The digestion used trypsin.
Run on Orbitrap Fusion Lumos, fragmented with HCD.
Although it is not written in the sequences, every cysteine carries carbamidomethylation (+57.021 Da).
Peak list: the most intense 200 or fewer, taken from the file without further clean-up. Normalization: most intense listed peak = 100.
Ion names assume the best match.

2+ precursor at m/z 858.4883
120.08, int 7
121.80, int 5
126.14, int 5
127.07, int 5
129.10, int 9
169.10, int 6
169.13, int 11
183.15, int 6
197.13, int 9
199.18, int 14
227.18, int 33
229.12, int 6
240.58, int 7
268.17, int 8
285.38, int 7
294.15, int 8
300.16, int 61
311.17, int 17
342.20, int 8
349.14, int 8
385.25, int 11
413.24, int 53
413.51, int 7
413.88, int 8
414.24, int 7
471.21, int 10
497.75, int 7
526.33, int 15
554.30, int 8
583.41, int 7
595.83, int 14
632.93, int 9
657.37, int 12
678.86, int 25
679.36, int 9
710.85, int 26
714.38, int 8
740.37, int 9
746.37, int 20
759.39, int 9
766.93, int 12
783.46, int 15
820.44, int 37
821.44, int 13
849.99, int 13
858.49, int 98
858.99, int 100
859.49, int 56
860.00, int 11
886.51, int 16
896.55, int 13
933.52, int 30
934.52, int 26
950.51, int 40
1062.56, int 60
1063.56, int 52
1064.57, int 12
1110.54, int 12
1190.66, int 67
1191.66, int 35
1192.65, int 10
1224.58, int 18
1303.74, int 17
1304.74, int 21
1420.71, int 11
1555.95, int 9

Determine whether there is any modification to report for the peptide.
Negative.

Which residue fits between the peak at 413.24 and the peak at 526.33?
The gap amounts to 113.09; the matching residue is leucine or isoleucine (L/I) at residue mass 113.08.

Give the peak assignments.
y6 (657.37); y7 (820.44); y8 (933.52); y9 (1062.56); y10 (1190.66); y10++ (595.83); y11 (1303.74); b3 (300.16); b4 (413.24); b5 (526.33); b7 (783.46); b8 (896.55); a4 (385.25); precursor++ (858.49); internal-ID (229.12); internal-LGP (268.17); internal-IDL (342.20); b4 isotope (414.24); y7 isotope (821.44); precursor++ isotope (858.99); precursor++ 2nd isotope (859.49); precursor++ 3rd isotope (860.00); y8 isotope (934.52); y9 isotope (1063.56); y9 2nd isotope (1064.57); y10 isotope (1191.66); y10 2nd isotope (1192.65); y11 isotope (1304.74)

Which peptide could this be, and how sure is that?
AIDLLKEIYTNLGPR
Probability: 99%
Another precursor seems to contribute: LLAPVNCPIADFLM(ox)K [z=2] - b2 (227.18); y2 (294.15); y4 (554.30); y6 (740.37); y8 (950.51); y9 (1110.54); y10 (1224.58); y12 (1420.71)